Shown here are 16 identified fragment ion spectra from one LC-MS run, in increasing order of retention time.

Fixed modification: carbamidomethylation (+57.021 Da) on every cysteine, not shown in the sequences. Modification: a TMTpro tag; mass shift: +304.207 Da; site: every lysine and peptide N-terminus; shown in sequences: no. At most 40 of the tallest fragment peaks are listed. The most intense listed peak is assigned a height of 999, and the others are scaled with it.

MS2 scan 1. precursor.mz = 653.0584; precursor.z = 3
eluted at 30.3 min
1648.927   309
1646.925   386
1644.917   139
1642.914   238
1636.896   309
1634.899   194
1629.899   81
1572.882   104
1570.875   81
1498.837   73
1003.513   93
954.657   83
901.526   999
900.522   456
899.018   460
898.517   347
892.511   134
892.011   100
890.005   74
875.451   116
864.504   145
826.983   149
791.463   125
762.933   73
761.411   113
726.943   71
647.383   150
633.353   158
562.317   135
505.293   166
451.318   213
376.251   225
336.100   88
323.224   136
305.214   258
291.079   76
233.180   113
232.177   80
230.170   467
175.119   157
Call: AEGAQNQAKK
Match confidence: 99%
Runners-up: nothing close
Fragment annotation:
ion	m/z
y1+	451.318
y3+	954.657
y8++	726.943
y9++	791.463
b1+	376.251
b2+	505.293
b3+	562.317
b4+	633.353
b5+	761.411
b6+	875.451
b7+	1003.513
precursor-NH3+++	647.383
cleaved tag	305.214

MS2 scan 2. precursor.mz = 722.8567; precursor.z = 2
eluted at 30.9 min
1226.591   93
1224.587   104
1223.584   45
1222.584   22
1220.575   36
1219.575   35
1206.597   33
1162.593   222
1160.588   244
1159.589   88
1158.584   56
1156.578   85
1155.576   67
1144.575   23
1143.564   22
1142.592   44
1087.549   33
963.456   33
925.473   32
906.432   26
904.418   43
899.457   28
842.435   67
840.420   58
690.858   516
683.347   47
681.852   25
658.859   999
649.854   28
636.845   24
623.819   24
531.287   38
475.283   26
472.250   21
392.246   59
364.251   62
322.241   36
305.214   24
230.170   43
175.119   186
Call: SM(+15.99)PTSM(+15.99)ALDR
Match confidence: 90%
Runners-up: nothing close
Fragment annotation:
ion	m/z
y1+	175.119
y8+	906.432
b1+	392.246
b8+	1155.576
y8-CH4SO+	842.435
b2-CH4SO+	475.283
b9-CH4SO+	1206.597
a1+	364.251
precursor-CH4SO++	690.858
cleaved tag	305.214
b8+ iso1	1156.578

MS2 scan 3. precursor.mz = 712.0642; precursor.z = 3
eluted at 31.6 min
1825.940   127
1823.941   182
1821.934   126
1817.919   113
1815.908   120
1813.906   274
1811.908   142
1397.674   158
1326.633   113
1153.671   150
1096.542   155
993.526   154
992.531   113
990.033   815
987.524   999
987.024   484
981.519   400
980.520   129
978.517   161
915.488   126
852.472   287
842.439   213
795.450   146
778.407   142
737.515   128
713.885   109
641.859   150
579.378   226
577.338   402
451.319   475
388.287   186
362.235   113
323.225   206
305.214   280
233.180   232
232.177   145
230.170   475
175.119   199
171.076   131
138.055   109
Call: KATEDEGSEQK
Match confidence: 99%
Runners-up: nothing close
Fragment annotation:
ion	m/z
y1+	451.319
y2+	579.378
y4+	795.450
y5+	852.472
y6+	981.519
y7+	1096.542
y9+	1326.633
y10+	1397.674
b1+	737.515
b5+	1153.671
b5++	577.338
b6++	641.859
b8++	713.885
b9++	778.407
b10++	842.439
cleaved tag	305.214

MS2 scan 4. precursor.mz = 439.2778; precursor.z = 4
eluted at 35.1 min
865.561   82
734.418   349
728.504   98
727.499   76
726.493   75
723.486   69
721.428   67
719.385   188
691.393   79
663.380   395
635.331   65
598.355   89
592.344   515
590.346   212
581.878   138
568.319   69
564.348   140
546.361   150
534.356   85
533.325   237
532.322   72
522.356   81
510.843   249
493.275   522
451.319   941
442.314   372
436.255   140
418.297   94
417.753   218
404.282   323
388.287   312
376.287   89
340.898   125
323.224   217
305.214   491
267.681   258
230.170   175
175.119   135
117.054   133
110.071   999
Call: MGVAAHKK
Match confidence: 99%
Runners-up: nothing close
Fragment annotation:
ion	m/z
y1+	451.319
y2++	442.314
y3++	510.843
y3+++	340.898
y4++	546.361
y5++	581.878
b1+	436.255
b2+	493.275
b3+	592.344
b4+	663.380
b5+	734.418
a3+	564.348
immonium H	110.071
cleaved tag	305.214

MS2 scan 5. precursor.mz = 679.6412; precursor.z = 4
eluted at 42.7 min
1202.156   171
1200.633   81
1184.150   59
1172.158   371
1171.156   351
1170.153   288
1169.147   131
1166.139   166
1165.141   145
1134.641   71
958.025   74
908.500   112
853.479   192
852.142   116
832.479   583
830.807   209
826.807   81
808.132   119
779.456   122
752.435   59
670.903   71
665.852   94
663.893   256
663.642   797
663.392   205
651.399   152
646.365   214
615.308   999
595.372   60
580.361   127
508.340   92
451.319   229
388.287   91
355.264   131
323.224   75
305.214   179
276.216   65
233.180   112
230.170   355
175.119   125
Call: KM(+15.99)AEQYKEQAEK
Match confidence: 90%
Runners-up: nothing close
Fragment annotation:
ion	m/z
y1+	451.319
y2+	580.361
y3+	651.399
y4+	779.456
y5+	908.500
y6++	670.903
y7++	752.435
b8+++	646.365
precursor-CH4SO++++	663.642
cleaved tag	305.214
precursor-CH4SO++++ iso1	663.893

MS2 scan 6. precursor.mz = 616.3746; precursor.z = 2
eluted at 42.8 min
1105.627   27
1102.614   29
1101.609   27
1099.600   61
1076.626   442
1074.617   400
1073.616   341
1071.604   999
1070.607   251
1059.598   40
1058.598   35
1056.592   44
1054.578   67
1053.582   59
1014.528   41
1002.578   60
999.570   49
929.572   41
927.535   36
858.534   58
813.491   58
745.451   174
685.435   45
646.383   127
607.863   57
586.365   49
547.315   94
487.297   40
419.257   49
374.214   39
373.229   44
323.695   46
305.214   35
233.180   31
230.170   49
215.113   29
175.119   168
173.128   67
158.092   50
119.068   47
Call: NQVVIAAGR
Match confidence: 99%
Runners-up: nothing close
Fragment annotation:
ion	m/z
y1+	175.119
y4+	374.214
y5+	487.297
y6+	586.365
y7+	685.435
y8+	813.491
b1+	419.257
b2+	547.315
b3+	646.383
b4+	745.451
b5+	858.534
b6+	929.572
y1-NH3+	158.092
y2-NH3+	215.113
precursor-NH3++	607.863
cleaved tag	305.214

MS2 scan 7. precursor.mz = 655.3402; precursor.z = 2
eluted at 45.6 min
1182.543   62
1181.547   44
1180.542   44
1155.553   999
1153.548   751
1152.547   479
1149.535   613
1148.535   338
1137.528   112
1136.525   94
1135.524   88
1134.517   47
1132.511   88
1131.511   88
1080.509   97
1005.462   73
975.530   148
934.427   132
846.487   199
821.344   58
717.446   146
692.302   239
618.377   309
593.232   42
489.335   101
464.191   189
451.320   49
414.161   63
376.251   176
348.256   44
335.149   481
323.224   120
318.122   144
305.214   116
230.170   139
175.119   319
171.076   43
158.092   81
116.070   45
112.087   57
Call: ALEVEECR
Match confidence: 99%
Runners-up: nothing close
Fragment annotation:
ion	m/z
y1+	175.119
y2+	335.149
y3+	464.191
y4+	593.232
y5+	692.302
y6+	821.344
y7+	934.427
b1+	376.251
b2+	489.335
b3+	618.377
b4+	717.446
b5+	846.487
b6+	975.530
y1-NH3+	158.092
y2-NH3+	318.122
a1+	348.256
immonium R-NH3	112.087
cleaved tag	305.214

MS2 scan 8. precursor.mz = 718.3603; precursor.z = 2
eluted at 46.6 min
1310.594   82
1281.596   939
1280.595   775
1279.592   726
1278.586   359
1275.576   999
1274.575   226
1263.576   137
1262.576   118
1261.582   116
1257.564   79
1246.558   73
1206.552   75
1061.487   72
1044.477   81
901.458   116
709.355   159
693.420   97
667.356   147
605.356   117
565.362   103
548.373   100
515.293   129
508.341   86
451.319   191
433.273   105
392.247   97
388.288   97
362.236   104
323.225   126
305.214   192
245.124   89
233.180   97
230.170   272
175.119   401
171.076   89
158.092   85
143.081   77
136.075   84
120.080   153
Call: STSSFSCLSR
Match confidence: 99%
Runners-up: nothing close
Fragment annotation:
ion	m/z
y1+	175.119
y9+	1044.477
b1+	392.247
b4+	667.356
b6+	901.458
b7+	1061.487
y1-NH3+	158.092
y2-NH3+	245.124
precursor-H2O++	709.355
immonium F	120.080
cleaved tag	305.214

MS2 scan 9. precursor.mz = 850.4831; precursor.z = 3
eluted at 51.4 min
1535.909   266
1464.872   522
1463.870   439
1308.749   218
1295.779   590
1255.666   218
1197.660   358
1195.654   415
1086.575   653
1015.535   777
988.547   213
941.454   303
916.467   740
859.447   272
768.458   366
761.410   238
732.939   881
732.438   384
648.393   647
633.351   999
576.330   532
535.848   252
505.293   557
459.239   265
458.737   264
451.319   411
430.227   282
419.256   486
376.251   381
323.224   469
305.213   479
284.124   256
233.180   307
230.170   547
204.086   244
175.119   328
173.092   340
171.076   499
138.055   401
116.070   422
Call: AEAGPEGVAPAPEGEKK
Match confidence: 99%
Runners-up: nothing close
Fragment annotation:
ion	m/z
y1+	451.319
y6+	1295.779
y6++	648.393
y8+	1463.870
y8++	732.438
b1+	376.251
b2+	505.293
b3+	576.330
b4+	633.351
b6+	859.447
b7+	916.467
b8+	1015.535
b9+	1086.575
int. GPE	284.124
cleaved tag	305.213
y8+ iso1	1464.872

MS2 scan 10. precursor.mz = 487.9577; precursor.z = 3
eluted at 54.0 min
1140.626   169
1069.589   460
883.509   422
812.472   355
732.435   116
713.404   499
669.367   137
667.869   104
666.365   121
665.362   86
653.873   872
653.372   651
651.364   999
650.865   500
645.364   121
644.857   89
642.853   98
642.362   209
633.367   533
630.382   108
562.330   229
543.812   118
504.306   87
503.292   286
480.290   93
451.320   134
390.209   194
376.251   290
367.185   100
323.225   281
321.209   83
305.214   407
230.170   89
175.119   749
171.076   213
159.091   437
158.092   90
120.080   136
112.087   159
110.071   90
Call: AWAVARLSQR
Match confidence: 99%
Runners-up: nothing close
Fragment annotation:
ion	m/z
y1+	175.119
y3+	390.209
y4+	503.292
y9++	543.812
b1+	376.251
b2+	562.330
b3+	633.367
b4+	732.435
b6++	480.290
y1-NH3+	158.092
y5-NH3+	642.362
y6-NH3+	713.404
y7-NH3+	812.472
y8-NH3+	883.509
y9-NH3+	1069.589
immonium R-NH3	112.087
immonium W	159.091
cleaved tag	305.214

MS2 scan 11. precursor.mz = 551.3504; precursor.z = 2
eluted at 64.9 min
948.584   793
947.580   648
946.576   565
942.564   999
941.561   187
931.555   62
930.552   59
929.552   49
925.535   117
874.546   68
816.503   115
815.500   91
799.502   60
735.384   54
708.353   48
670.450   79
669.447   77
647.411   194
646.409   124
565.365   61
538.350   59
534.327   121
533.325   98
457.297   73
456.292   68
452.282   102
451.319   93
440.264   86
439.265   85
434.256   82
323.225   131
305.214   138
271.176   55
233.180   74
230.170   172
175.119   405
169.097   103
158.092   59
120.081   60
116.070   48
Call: EVLPAIR
Match confidence: 90%
Runners-up: nothing close
Fragment annotation:
ion	m/z
y1+	175.119
y4+	456.292
b1+	434.256
b2+	533.325
b3+	646.409
y1-NH3+	158.092
y2-NH3+	271.176
y4-NH3+	439.265
cleaved tag	305.214

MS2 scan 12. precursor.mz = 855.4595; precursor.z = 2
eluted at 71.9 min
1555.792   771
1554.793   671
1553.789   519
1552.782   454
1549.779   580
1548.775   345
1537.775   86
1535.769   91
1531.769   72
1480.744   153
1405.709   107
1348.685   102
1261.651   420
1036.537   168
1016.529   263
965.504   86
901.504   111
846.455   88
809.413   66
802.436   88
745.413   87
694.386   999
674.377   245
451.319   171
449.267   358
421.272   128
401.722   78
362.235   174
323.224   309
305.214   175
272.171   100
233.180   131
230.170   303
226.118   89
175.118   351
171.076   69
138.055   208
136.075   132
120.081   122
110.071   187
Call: GSPQAGVDLSFATR
Match confidence: 99%
Runners-up: nothing close
Fragment annotation:
ion	m/z
y1+	175.118
y6+	694.386
y7+	809.413
y9+	965.504
y10+	1036.537
y12+	1261.651
y13+	1348.685
b1+	362.235
b2+	449.267
b4+	674.377
b5+	745.413
b6+	802.436
b7+	901.504
b8+	1016.529
a2+	421.272
precursor-H2O++	846.455
immonium F	120.081
cleaved tag	305.214

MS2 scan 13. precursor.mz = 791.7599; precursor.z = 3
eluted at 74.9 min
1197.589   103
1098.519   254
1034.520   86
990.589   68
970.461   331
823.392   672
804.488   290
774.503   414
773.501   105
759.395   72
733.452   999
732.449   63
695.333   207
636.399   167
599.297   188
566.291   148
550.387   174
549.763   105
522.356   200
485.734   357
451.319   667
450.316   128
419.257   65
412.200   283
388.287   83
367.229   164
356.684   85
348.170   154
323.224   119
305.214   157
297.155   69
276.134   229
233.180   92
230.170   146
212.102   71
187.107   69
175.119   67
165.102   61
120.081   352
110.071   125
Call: NM(+15.99)EQFQVSVSVAPNAK
Match confidence: 99%
Runners-up: nothing close
Fragment annotation:
ion	m/z
y1+	451.319
y2+	522.356
y3+	636.399
y4+	733.452
y4++	367.229
y5+	804.488
y7+	990.589
b1+	419.257
b2+	566.291
b3+	695.333
b4+	823.392
b5+	970.461
b6+	1098.519
b7+	1197.589
b4-CH4SO+	759.395
b6-CH4SO+	1034.520
int. VS	187.107
int. PN	212.102
int. QF	276.134
immonium F	120.081
cleaved tag	305.214

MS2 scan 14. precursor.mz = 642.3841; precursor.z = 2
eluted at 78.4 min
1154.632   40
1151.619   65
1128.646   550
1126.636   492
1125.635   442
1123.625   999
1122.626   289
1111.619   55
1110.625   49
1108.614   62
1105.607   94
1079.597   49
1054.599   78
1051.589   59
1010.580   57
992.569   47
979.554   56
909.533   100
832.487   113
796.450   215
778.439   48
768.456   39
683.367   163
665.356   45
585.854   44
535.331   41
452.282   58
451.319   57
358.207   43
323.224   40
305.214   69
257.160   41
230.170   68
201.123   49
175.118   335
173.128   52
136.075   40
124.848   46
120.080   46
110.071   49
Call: FGSSLITVR
Match confidence: 99%
Runners-up: nothing close
Fragment annotation:
ion	m/z
y1+	175.118
y8+	832.487
b1+	452.282
b4+	683.367
b5+	796.450
b6+	909.533
b7+	1010.580
y2-NH3+	257.160
y3-NH3+	358.207
b4-H2O+	665.356
b5-H2O+	778.439
b7-H2O+	992.569
a5+	768.456
immonium F	120.080
cleaved tag	305.214

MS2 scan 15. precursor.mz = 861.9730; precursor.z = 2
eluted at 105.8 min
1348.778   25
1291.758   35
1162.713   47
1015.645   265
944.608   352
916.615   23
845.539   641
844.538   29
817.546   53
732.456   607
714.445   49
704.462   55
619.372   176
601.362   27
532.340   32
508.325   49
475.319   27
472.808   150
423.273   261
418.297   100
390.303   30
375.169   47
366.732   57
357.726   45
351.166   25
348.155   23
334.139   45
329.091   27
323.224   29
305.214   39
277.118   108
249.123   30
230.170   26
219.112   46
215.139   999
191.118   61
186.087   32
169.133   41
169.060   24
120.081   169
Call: LGGSLIVAFEGCPV
Match confidence: 99%
Runners-up: nothing close
Fragment annotation:
ion	m/z
y2+	215.139
y3+	375.169
b1+	418.297
b2+	475.319
b3+	532.340
b4+	619.372
b5+	732.456
b6+	845.539
b7+	944.608
b8+	1015.645
b9+	1162.713
b10+	1291.758
b11+	1348.778
b4-H2O+	601.362
b5-H2O+	714.445
a1+	390.303
a5+	704.462
a6+	817.546
a7+	916.615
int. AF-CO	191.118
int. AF	219.112
int. FE-CO	249.123
int. FE	277.118
int. FEG	334.139
int. AFE	348.155
immonium F	120.081
cleaved tag	305.214

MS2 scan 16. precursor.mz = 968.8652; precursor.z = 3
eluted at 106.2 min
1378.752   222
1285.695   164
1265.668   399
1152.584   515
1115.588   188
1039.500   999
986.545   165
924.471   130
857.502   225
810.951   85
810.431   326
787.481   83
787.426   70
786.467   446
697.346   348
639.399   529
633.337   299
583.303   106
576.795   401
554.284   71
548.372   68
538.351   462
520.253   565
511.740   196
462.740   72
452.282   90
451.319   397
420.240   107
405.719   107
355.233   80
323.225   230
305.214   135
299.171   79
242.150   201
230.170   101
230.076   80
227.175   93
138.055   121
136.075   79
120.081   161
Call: DYNLNDILLQLGIEEAFTSK
Match confidence: 99%
Runners-up: nothing close
Fragment annotation:
ion	m/z
y1+	451.319
y2+	538.351
y3+	639.399
y4+	786.467
y5+	857.502
y6+	986.545
y7+	1115.588
y9+	1285.695
b1+	420.240
b2+	583.303
b3+	697.346
b4+	810.431
b5+	924.471
b6+	1039.500
b7+	1152.584
b8+	1265.668
b9+	1378.752
int. IL	227.175
int. ND	230.076
int. LQ	242.150
int. QLG	299.171
int. LLQ	355.233
immonium F	120.081
immonium Y	136.075
cleaved tag	305.214

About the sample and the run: Sample origin: Homo sapiens. Peptides were generated by digestion with trypsin. Fragmentation: HCD; instrument: Orbitrap Exploris 480.